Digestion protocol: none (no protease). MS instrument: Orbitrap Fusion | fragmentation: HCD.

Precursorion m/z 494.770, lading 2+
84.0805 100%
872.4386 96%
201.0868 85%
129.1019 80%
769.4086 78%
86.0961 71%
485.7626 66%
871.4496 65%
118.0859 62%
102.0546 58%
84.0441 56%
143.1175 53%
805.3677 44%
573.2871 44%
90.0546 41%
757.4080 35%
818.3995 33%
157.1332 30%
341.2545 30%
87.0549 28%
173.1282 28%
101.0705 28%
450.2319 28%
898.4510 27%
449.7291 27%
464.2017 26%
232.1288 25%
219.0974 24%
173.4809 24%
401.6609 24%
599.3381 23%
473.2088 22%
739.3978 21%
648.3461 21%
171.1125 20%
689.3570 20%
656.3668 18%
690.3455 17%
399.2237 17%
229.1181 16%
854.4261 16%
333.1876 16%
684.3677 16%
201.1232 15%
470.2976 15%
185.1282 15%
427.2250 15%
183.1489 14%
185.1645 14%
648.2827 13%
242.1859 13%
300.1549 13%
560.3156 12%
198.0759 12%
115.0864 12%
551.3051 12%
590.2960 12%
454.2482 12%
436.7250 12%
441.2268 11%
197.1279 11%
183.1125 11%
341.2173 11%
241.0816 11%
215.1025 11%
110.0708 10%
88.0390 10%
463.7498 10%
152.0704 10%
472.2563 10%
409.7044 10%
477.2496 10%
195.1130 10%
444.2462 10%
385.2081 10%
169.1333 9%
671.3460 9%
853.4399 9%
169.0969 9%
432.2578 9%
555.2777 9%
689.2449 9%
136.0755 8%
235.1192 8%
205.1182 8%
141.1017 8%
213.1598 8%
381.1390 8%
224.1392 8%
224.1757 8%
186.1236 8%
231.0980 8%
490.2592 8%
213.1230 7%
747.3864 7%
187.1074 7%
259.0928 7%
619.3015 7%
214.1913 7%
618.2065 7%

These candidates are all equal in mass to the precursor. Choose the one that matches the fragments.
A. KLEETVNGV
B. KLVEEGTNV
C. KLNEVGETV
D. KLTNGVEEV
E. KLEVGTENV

Select B (KLVEEGTNV).

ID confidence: firm, 99%
Marked peaks:
84.0441 → imm(E-18)
84.0805 → imm(K-17)
86.0961 → imm(L/I)
87.0549 → imm(N)
102.0546 → imm(E)
118.0859 → y_1
214.1913 → a_2
215.1025 → y_2-17
224.1757 → b_2-18
232.1288 → y_2
242.1859 → b_2
341.2545 → b_3
427.2250 → b_8-18^2+
470.2976 → b_4
485.7626 → precursor-18^2+
599.3381 → b_5
648.2827 → y_6
656.3668 → b_6
739.3978 → b_7-18
757.4080 → b_7
853.4399 → b_8-18
854.4261 → b_8-17
871.4496 → b_8